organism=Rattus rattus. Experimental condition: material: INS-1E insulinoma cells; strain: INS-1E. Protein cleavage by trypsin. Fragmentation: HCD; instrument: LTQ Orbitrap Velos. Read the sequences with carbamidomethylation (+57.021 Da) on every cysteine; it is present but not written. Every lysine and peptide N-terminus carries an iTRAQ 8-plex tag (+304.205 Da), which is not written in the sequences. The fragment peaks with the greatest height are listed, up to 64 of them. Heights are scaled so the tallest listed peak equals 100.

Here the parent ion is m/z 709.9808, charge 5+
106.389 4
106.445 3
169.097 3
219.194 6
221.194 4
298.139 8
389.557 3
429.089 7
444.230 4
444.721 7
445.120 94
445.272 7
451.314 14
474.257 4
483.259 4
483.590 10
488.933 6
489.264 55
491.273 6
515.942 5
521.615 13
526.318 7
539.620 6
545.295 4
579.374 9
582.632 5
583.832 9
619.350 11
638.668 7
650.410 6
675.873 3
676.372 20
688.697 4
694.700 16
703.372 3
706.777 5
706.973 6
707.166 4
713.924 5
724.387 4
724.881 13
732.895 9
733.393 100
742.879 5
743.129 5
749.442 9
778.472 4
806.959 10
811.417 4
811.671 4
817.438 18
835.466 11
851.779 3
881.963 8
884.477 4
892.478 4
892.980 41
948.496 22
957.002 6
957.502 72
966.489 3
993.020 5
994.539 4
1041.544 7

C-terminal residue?
Lysine, written K.

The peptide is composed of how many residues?
23 amino acid residues.

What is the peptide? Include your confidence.
ADAGKDANNPAENGDAKTDQAQK (prob. 99%)

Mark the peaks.
733.393 [b9^2+], 489.264 [y6-NH3^2+], 948.496 [y12-NH3^2+], 676.372 [b8^2+], 817.438 [b11^2+], 451.314 [y1], 724.881 [b9-NH3^2+], 835.466 [y10^2+], 806.959 [y9^2+], 583.832 [b6^2+], 749.442 [y8^2+], 579.374 [y2], 298.139 [PAE internal], 881.963 [b12^2+], 526.318 [b5^2+], 650.410 [y3], 957.002 [y12^2+], 491.273 [b2], 713.924 [y7^2+], 778.472 [y4], 994.539 [y6], 724.387 [b9-H2O^2+], 169.097 [PA internal]

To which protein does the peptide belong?
Non-histone chromosomal protein HMG-17 (ENSRNOG00000068549, A0A8I6AC51, Rattus norvegicus), residues 60 to 82; number of other genes with the same peptide: 1.

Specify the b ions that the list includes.
b2, b5, b6, b8, b9, b11 and b12.